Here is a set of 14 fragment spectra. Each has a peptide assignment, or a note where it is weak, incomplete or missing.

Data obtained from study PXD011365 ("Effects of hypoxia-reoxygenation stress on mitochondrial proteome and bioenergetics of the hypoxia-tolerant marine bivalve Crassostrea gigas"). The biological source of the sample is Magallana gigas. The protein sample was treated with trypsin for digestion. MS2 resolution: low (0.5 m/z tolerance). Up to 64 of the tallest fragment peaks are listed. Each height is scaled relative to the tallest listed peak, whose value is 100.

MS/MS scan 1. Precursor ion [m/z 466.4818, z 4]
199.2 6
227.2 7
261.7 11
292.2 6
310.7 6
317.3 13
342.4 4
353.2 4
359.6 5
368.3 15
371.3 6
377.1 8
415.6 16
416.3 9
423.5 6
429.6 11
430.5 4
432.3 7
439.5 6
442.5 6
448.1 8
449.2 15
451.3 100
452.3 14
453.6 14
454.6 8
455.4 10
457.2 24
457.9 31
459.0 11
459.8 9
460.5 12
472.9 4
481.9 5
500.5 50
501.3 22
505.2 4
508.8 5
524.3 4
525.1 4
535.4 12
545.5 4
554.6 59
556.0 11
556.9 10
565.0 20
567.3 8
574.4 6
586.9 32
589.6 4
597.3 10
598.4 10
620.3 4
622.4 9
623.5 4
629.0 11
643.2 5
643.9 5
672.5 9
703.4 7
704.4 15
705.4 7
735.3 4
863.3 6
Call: YKVNN[Deamidated]DQVAFEELHR
Match confidence: 0.70
Other contenders: YKVN[Deamidated]NDQVAFEELHR, probability 0.25
Labelled peaks for the first candidate: b2 292.2 | b6(2+) 368.3 | y10(3+) or y6(2+) 415.6 | b7(2+) 432.3 | y7(2+) 451.3 | b8(2+) 481.9 | y8(2+) 500.5 | b4 505.2 | y4 554.6 | y9-H2O(2+) 556.0 | y9(2+) 565.0 | b5 620.3 | y10(2+) 622.4 | b6 735.3 | b7 863.3

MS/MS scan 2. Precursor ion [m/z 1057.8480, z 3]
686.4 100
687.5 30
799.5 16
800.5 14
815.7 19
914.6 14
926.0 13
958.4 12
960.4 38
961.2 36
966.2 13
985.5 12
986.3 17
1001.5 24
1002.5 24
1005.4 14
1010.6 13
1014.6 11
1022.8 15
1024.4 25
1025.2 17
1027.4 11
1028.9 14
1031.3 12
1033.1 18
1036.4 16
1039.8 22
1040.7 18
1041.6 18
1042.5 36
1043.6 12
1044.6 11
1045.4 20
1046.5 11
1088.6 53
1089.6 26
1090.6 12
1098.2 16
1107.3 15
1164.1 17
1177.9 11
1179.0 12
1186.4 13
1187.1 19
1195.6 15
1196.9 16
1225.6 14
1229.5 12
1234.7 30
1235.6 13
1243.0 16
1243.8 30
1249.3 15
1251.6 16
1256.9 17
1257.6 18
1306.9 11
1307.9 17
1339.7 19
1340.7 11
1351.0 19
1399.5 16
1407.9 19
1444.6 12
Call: SVVANSTWMFKPDYTN[Deamidated]QISSDLPTGGAKR
Match confidence: 0.55
Other contenders: SVVANSTWMFKPDYTNQ[Deamidated]ISSDLPTGGAKR, probability 0.25; SVVANSTWMFKPDYTNQISSDLPTGGAKR isolated at M+1, probability 0.05
Organism: Magallana gigas
Labelled peaks for the first candidate: y7 686.4 | y7 isotope 687.5 | y8 799.5 | y9 914.6 | b9-H2O 958.4 | b17(2+) 986.3 | y10 1001.5 | b18(2+) 1042.5 | y11 1088.6 | y11 isotope 1089.6 | y21(2+) 1164.1 | b21(2+) 1187.1 | b22(2+) 1243.8 | b11 1251.6 | y23(2+) 1307.9

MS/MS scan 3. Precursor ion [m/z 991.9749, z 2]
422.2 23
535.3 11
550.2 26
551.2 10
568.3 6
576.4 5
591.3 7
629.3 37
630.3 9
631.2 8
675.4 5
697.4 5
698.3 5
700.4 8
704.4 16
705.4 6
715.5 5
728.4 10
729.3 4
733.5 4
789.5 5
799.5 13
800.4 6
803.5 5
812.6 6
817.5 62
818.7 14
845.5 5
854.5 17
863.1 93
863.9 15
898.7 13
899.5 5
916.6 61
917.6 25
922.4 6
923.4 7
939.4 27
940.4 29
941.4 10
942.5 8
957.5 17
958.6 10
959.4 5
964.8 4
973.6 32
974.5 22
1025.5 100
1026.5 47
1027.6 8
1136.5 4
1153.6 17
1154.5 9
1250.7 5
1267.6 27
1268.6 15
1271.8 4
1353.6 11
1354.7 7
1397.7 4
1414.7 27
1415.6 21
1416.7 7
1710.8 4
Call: EGAPNVFNQPEAVNNEPR isolated at M+1
Match confidence: 0.99
Chemical formula: C84H128N26O30
Calculated mass: 1980.9290 Da
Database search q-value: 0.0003
Labelled peaks: b6-H2O 550.2 | b6 568.3 | y5 629.3 | y5 isotope 630.3 | b7-H2O 697.4 | b7 715.5 | y6 728.4 | y6 isotope 729.3 | y7 799.5 | y7 isotope 800.4 | y15(2+) 863.1 | y16(2+) 898.7 | b9-H2O 939.4 | b9-NH3 940.4 | b9-NH3 isotope 941.4 | b9 957.5 | b9 isotope 958.6 | y9 1025.5 | y9 isotope 1026.5 | y10-NH3 1136.5 | y10 1153.6 | y10 isotope 1154.5 | y11-NH3 1250.7 | y11 1267.6 | y11 isotope 1268.6 | b13 1353.6 | b13 isotope 1354.7 | y12-NH3 1397.7 | y12 1414.7 | y12 isotope 1415.6 | b16 1710.8

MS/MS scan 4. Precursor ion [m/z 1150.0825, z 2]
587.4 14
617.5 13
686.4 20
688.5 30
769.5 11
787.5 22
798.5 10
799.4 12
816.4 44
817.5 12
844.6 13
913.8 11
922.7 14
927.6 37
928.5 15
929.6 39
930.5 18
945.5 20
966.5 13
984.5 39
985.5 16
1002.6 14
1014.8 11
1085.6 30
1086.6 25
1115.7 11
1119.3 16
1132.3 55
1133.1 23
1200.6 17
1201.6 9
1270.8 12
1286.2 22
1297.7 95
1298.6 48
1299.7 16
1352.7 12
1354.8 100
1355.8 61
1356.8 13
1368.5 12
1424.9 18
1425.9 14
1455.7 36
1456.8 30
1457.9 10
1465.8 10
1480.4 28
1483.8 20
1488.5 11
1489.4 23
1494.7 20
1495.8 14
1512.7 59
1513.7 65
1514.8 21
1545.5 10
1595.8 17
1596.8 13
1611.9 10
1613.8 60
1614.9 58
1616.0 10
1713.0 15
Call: GVDLAMVTGTGPN[Deamidated]GVIQADDVLR
Match confidence: 0.98
Chemical formula: C97H163N27O35S
Calculated mass: 2298.1526 Da
Labelled peaks: b6 587.4 | y5 617.5 | b7 686.4 | y6 688.5 | b8-H2O 769.5 | b8 787.5 | y16-H2O(2+) or y7-H2O 798.5 | y7-NH3 799.4 | y7 816.4 | y7 isotope 817.5 | b9 844.6 | y18(2+) 922.7 | b10-H2O 927.6 | b10-H2O isotope 928.5 | y8 929.6 | y8 isotope 930.5 | b10 945.5 | b11-H2O 984.5 | b11-H2O isotope 985.5 | b11 1002.6 | y20(2+) 1014.8 | y10 1085.6 | y10 isotope 1086.6 | y11 1200.6 | y11 isotope 1201.6 | y12 1297.7 | y12 isotope 1298.6 | b15-H2O 1352.7 | y13 1354.8 | y13 isotope 1355.8 | y14 1455.7 | y14 isotope 1456.8 | b16-H2O 1465.8 | b16 1483.8 | y15-H2O 1494.7 | y15-H2O isotope 1495.8 | y15 1512.7 | y15 isotope 1513.7 | y16-H2O 1595.8 | y16-H2O isotope 1596.8 | b17 1611.9 | y16 1613.8 | y16 isotope 1614.9 | y17 1713.0

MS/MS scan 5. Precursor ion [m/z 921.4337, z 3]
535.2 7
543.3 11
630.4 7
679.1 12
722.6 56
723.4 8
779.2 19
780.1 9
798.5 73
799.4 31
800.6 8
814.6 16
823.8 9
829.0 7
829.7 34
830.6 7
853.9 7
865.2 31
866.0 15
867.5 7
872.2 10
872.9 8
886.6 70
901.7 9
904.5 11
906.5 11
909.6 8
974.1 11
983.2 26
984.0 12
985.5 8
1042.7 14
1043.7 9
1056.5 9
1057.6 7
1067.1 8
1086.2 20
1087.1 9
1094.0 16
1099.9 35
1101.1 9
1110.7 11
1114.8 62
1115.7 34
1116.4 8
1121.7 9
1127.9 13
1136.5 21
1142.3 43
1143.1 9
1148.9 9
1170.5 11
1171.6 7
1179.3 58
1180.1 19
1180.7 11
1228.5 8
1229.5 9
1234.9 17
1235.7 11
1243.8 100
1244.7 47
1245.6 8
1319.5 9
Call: YIEEGSNQITAISKGDEEPASPEAAR
Match confidence: 0.90
Chemical formula: C116H184N32O46
Calculated mass: 2761.3042 Da
Labelled peaks: b4 535.2 | y5 543.3 | y6 630.4 | y13(2+) 679.1 | y14(2+) 722.6 | y15(2+) 779.2 | y8 798.5 | y8 isotope 799.4 | y16(2+) 814.6 | y24(3+) 829.7 | b16(2+) 853.9 | y17(2+) 865.2 | y25(3+) 867.5 | b8-NH3 904.5 | b18-H2O(2+) 974.1 | b18(2+) 983.2 | y19(2+) 985.5 | y20(2+) 1042.7 | y10 1056.5 | y10 isotope 1057.6 | b20(2+) 1067.1 | y21(2+) 1086.2 | b21(2+) 1110.7 | y22(2+) 1114.8 | y23(2+) 1179.3 | y12 1228.5 | y24(2+) 1243.8 | b12 1319.5

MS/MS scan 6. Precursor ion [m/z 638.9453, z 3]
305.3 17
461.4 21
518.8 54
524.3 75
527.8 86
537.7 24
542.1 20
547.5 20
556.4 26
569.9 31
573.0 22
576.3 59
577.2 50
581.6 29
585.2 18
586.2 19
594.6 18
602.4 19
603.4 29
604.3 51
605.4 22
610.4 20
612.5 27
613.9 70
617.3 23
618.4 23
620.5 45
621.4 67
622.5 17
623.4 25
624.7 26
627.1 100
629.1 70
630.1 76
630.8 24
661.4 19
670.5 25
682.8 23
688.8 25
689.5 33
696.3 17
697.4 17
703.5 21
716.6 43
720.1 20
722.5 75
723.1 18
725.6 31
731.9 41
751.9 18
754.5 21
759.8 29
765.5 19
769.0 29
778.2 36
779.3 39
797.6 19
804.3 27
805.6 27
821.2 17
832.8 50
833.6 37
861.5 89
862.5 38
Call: SYKDSDGN[Deamidated]GEGDLDGVASK
Match confidence: 0.95
Chemical formula: C77H119N21O36
Calculated mass: 1913.8127 Da
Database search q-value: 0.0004
Labelled peaks: y3 305.3 | y5 461.4 | y11(2+) 524.3 | b10(2+) 527.8 | b11(2+) 556.4 | y6 576.3 | y13(2+) 610.4 | b12(2+) 613.9 | b13(2+) 670.5 | y7 689.5 | b6 696.3 | y16(2+) 769.0 | y8 804.3 | y9 861.5 | y9 isotope 862.5

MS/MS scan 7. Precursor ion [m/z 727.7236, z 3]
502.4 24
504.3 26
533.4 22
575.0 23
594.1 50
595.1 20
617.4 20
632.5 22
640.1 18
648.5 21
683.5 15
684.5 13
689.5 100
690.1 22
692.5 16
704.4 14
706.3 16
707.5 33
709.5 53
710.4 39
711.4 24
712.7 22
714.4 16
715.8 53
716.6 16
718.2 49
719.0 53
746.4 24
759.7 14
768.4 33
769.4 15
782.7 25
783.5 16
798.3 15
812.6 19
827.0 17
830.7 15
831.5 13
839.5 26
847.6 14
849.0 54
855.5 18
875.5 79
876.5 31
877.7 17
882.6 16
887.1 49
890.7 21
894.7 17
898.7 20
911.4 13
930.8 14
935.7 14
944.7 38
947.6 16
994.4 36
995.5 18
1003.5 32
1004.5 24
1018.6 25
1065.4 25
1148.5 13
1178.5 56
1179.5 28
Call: N[Deamidated]GNDRPLPEAIKEELPLFK
Match confidence: 0.95
Chemical formula: C98H157N25O31
Calculated mass: 2180.1477 Da
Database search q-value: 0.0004
Labelled peaks: y8(2+) 502.4 | y4 504.3 | b10(2+) 533.4 | y15(3+) or y10(2+) 594.1 | y5 617.4 | y18(3+) 689.5 | y12(2+) 707.5 | b13(2+) 718.2 | y6 746.4 | b7 768.4 | b7 isotope 769.4 | y14(2+) 812.6 | b15(2+) 839.5 | y7 875.5 | y7 isotope 876.5 | y15(2+) 890.7 | b17(2+) 944.7 | b9 994.4 | b9 isotope 995.5 | y8 1003.5 | y8 isotope 1004.5 | b10 1065.4 | b11 1178.5 | b11 isotope 1179.5

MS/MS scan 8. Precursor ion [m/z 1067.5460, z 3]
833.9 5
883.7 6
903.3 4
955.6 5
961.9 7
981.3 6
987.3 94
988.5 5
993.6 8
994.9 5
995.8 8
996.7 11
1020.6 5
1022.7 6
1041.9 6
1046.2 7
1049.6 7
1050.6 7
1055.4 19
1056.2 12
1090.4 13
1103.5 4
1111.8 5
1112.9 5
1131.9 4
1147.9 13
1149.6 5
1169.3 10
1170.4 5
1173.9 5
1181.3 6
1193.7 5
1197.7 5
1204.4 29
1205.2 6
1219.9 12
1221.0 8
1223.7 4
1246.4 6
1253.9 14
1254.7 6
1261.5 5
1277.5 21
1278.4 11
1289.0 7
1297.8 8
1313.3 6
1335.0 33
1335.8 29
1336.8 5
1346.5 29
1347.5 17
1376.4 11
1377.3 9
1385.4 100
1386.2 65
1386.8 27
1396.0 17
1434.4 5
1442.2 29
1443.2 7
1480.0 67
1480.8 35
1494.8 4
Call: FGLITDDTDLEELIGLVYSVGKEIEESSK isolated at M+1
Match confidence: 0.80
Labelled peaks: y19(2+) 1055.4 | y20(2+) 1111.8 | y21(2+) 1169.3 | y22(2+) 1219.9 | y23(2+) 1277.5 | y24(2+) 1335.0 | y25(2+) 1385.4

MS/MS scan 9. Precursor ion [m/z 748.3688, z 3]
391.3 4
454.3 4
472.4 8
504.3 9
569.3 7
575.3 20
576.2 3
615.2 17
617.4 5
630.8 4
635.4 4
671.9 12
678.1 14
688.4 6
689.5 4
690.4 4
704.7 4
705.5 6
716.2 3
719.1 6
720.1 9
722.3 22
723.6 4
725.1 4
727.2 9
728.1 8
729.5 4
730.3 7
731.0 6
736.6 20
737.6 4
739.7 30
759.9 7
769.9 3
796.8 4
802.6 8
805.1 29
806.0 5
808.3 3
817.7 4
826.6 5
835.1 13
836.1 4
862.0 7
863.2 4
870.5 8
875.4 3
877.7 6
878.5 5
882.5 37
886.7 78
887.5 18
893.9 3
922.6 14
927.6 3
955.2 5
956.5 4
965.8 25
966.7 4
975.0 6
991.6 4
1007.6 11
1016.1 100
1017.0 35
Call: IVTSAYN[Deamidated]GGKGNDYNLAIESR
Match confidence: 0.80
Other contenders: IVTSAYNGGKGN[Deamidated]DYNLAIESR, probability 0.10
Labelled peaks for the first candidate: y3 391.3 | b5 472.4 | y4 504.3 | y5 575.3 | y5 isotope 576.2 | y17(3+) 615.2 | b6 635.4 | y19(3+) 678.1 | y6 688.4 | y13(2+) 719.1 | y7 802.6 | y15(2+) 805.1 | b16(2+) 835.1 | y16(2+) 886.7 | y18(2+) or y8 965.8 | y19(2+) 1016.1

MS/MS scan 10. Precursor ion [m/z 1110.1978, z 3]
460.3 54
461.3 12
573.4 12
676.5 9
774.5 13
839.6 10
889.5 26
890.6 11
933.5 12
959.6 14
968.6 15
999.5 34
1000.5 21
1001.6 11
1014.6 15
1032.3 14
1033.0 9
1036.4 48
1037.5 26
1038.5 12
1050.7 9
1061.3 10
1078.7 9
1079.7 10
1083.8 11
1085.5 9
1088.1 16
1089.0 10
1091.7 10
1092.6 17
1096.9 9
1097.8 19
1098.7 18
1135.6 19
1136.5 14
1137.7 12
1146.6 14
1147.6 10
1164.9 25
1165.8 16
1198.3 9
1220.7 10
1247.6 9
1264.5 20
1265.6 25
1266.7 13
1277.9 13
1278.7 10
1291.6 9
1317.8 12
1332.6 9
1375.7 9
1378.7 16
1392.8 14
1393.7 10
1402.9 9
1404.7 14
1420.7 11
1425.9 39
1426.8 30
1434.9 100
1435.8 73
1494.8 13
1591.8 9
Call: IKDTAFGAESGDVLSDDLTQEVFDSNLPTDK isolated at M+1
Match confidence: 0.70
Other contenders: IKDTAFGAESGDVLSDDLTQ[Deamidated]EVFDSNLPTDK, probability 0.15
Labelled peaks for the first candidate: y4 460.3 | y4 isotope 461.3 | y5 573.4 | b6 676.5 | y7 774.5 | y8 889.5 | y8 isotope 890.6 | b9 933.5 | b19-H2O(2+) 959.6 | b19(2+) 968.6 | y9 1036.4 | y9 isotope 1037.5 | b21-H2O(2+) 1088.1 | b21(2+) 1096.9 | y10 1135.6 | y10 isotope 1136.5 | b22(2+) 1146.6 | y22(2+) 1198.3 | y11 1264.5 | b24(2+) 1277.9 | b13 1291.6 | y12 1392.8 | y12 isotope 1393.7 | b14 1404.7 | b27-H2O(2+) 1425.9 | b27(2+) 1434.9

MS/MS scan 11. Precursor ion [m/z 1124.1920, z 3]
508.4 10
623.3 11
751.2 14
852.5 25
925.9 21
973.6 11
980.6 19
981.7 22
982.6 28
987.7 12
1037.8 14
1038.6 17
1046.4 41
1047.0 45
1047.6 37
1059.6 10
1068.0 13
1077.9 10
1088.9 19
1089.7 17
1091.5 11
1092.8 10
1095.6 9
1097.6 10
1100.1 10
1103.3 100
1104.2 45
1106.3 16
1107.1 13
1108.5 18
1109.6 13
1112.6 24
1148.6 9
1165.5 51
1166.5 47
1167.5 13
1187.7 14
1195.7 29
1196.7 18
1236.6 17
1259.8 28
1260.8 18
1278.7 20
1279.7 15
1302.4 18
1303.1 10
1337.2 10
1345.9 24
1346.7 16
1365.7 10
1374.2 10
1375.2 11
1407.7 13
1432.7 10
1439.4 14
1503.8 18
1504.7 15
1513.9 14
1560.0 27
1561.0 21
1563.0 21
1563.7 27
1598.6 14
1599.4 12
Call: NHLEWSPTRDPEEEELELGQQTQDYVAR isolated at M+1
Match confidence: 0.25
Other contenders: NHLEWSPTRDPEEEELELGQ[Deamidated]QTQDYVAR, probability 0.10; NHLEWSPTRDPEEEELELGQQ[Deamidated]TQDYVAR, probability 0.05
Labelled peaks for the first candidate: y4 508.4 | y5 623.3 | y7 852.5 | b15(2+) 925.9 | y8 980.6 | b17-H2O(2+) 1037.8 | b17(2+) 1047.0 | y9-NH3 1091.5 | b18(2+) 1103.3 | y9 1108.5 | y9 isotope 1109.6 | y10-NH3 1148.6 | y10 1165.5 | y10 isotope 1166.5 | b20(2+) 1195.7 | b10 1236.6 | b21(2+) 1259.8 | y11 1278.7 | y11 isotope 1279.7 | y22(2+) 1302.4 | y23(2+) 1345.9 | b23(2+) 1374.2 | y12 1407.7 | y26(2+) 1560.0 | b26(2+) 1563.0 | b27(2+) 1598.6

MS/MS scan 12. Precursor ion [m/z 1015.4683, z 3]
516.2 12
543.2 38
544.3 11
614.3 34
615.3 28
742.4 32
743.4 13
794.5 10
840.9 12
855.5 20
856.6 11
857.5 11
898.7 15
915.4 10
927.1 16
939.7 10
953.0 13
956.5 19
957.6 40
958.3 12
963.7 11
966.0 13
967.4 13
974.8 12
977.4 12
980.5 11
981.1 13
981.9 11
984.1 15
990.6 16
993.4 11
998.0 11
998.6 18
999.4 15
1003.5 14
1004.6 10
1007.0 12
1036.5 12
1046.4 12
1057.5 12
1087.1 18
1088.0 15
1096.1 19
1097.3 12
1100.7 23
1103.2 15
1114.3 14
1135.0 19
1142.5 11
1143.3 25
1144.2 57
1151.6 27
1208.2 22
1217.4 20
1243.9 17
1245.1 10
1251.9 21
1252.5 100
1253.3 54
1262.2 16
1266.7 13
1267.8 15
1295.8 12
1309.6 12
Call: GTPGSITMTSFDNNAFC[Carbamidomethyl]TWTIQAPVGDR
Match confidence: 0.90
Chemical formula: C131H198N36O44S2
Calculated mass: 3043.3804 Da
Labelled peaks: y5 543.2 | y5 isotope 544.3 | y6 or b7 614.3 | y7 742.4 | y7 isotope 743.4 | y8 855.5 | y8 isotope 856.6 | b10-H2O 915.4 | y9 956.5 | y10 1142.5 | y22(2+) 1266.7 | b13 1309.6

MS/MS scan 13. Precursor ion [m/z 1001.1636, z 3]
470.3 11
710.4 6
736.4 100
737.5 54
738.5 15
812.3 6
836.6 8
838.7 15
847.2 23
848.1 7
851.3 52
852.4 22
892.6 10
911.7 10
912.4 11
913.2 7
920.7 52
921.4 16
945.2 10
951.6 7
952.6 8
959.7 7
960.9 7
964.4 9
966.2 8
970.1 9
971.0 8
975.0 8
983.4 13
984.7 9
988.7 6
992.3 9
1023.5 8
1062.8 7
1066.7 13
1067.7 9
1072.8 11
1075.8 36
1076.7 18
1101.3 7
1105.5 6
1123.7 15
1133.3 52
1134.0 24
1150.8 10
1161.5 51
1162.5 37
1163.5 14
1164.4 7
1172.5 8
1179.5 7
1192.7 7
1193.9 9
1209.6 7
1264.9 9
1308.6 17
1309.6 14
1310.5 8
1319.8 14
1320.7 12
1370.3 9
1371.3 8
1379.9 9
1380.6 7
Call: VLNPPFKPAVVQTDDAFYFDPEFTSR isolated at M+1
Match confidence: 0.85
Chemical formula: C141H202N32O41
Calculated mass: 2999.4705 Da
Labelled peaks: y6 736.4 | y6 isotope 737.5 | y7 851.3 | y7 isotope 852.4 | b17(2+) 920.7 | b9 964.4 | b19-H2O(2+) 1066.7 | b19(2+) 1075.8 | b20(2+) 1133.3 | y9 1161.5 | y9 isotope 1162.5 | b21-H2O(2+) 1172.5 | y10 1308.6 | y10 isotope 1309.6 | b23(2+) 1319.8 | b24(2+) 1370.3

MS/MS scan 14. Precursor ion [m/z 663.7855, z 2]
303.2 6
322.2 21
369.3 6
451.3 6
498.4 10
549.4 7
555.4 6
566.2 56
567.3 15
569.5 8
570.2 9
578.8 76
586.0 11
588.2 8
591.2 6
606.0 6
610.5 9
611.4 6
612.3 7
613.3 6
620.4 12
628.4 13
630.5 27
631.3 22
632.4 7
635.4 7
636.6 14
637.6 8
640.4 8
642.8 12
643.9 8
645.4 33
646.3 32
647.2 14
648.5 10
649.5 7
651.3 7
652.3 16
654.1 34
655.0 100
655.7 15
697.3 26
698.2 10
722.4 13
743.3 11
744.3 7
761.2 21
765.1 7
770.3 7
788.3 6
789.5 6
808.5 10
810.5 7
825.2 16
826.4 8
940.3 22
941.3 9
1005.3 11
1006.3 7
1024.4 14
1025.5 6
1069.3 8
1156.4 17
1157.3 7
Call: GISEDQMN[Deamidated]EFR
Match confidence: 0.98
Chemical formula: C54H83N15O22S
Calculated mass: 1325.5558 Da
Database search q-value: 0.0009
Organism: Magallana gigas
Labelled peaks: y2 322.2 | y3 451.3 | y4 566.2 | y4 isotope 567.3 | y9(2+) 578.8 | b6-H2O 612.3 | y10(2+) 635.4 | p-H2O(2+) 655.0 | y5 697.3 | y5 isotope 698.2 | b7-H2O 743.3 | b7 761.2 | y6 825.2 | y6 isotope 826.4 | y7 940.3 | y7 isotope 941.3 | b9 1005.3 | b9 isotope 1006.3 | y8 1069.3 | y9 1156.4 | y9 isotope 1157.3